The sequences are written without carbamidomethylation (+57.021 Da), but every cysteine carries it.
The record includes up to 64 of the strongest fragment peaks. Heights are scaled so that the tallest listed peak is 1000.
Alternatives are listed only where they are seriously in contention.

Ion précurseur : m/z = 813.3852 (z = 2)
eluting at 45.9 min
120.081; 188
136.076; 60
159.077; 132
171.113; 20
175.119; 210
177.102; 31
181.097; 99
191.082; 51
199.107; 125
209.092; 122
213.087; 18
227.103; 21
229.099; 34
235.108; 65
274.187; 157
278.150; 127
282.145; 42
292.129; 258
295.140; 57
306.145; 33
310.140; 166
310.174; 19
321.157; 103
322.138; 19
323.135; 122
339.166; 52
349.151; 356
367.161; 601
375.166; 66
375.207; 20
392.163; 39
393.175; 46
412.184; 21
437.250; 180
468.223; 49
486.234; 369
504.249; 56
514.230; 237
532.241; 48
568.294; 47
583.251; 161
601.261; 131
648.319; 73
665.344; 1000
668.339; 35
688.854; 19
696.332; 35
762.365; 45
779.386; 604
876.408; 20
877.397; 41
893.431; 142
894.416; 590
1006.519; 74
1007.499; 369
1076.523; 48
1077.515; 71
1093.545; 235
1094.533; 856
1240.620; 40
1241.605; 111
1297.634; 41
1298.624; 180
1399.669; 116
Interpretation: EPTGFSLN(deam)NPMYVR
Conf.: secure
Mods: deamidation on N8 | Monoisotopic mass: 1624.7555 Da | Precursor error: +0.2 ppm | Backbone bonds with an ion: 12 of 13 | Source protein: Stabilizer of axonemal microtubules 4 (SAXO4, Q7Z5V6) | Location: 317-330 | Organism: Homo sapiens | Observed mass: 1624.756 Da | Stretches of unproven order: E1-P2
Ions assigned: 120.081: F immonium | 136.076: Y immonium | 159.077: int. TG | 175.119: y1 | 199.107: a2 | 209.092: b2-H2O | 227.103: b2 | 229.099: int. PM | 235.108: int. FS | 274.187: y2 | 292.129: int. GFS | 306.145: int. TGF | 310.140: b3-H2O | 367.161: b4-H2O | 392.163: int. PMY | 393.175: int. TGFS | 437.250: y3 | 504.249: y8^2 | 514.230: b5-H2O | 532.241: b5 | 568.294: y4 | 601.261: b6-H2O | 648.319: y5-NH3 | 665.344: y5 | 762.365: y6-NH3 | 779.386: y6 | 877.397: y7-NH3 | 894.416: y7 | 1007.499: y8 | 1076.523: y9-H2O | 1077.515: y9-NH3 | 1094.533: y9 | 1241.605: y10 | 1298.624: y11 | 1399.669: y12

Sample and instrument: Biological source: Homo sapiens. Digested with trypsin. The peptide ions were fragmented by HCD.